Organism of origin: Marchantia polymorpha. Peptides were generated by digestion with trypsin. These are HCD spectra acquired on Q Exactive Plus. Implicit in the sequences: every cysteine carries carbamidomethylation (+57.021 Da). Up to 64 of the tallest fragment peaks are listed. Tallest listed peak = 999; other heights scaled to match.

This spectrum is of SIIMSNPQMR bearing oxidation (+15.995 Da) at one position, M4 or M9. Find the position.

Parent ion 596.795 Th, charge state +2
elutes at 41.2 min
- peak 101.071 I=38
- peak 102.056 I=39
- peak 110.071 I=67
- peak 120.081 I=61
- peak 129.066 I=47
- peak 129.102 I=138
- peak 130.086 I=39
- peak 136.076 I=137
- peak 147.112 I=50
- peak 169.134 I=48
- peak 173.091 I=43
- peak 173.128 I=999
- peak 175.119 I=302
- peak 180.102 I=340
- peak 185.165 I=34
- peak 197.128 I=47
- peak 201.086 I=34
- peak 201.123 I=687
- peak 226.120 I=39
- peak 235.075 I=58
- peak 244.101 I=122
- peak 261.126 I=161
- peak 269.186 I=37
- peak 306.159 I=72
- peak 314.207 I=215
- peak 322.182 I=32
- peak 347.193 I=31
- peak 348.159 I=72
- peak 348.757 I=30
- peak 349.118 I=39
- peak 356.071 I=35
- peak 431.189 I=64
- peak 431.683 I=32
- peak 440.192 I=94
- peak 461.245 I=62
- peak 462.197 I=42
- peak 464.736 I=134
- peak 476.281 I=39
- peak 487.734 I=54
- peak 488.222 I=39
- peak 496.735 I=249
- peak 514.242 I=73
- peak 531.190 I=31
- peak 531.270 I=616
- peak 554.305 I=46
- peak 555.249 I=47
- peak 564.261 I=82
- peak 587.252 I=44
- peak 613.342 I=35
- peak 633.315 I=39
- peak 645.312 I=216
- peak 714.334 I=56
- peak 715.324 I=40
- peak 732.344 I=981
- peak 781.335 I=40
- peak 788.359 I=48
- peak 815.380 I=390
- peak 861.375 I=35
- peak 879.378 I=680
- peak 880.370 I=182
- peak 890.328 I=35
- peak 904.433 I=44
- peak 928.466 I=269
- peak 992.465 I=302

The position is M4, as in SIIM(+15.99)SNPQMR. With the modification on M4 there is a fit to y4 at 531.270, y5 at 645.312 and y6 at 732.344; with it on M9 there is not.

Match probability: 0.99
Fragment annotation: y1 = 175.119, y2 = 306.159, y4 = 531.270, y5 = 645.312, y6 = 732.344, y7 = 879.378, y7(2+) = 440.192, y8 = 992.465, y8(2+) = 496.735, b2 = 201.123, b3 = 314.207, b4 = 461.245, y4-NH3 = 514.242, y6-H2O = 714.334, y6-NH3 = 715.324, y7-CH4SO = 815.380, y7-H2O = 861.375, y7-H2O(2+) = 431.189, y7-NH3(2+) = 431.683, y8-CH4SO = 928.466, y8-CH4SO(2+) = 464.736, y8-H2O(2+) = 487.734, y8-NH3(2+) = 488.222, a2 = 173.128, internal-PQ = 226.120, internal-M(+15.99)S = 235.075, internal-IM(+15.99) = 261.126, internal-IM(+15.99)S = 348.159, internal-M(+15.99)SN = 349.118, imm. Q = 101.071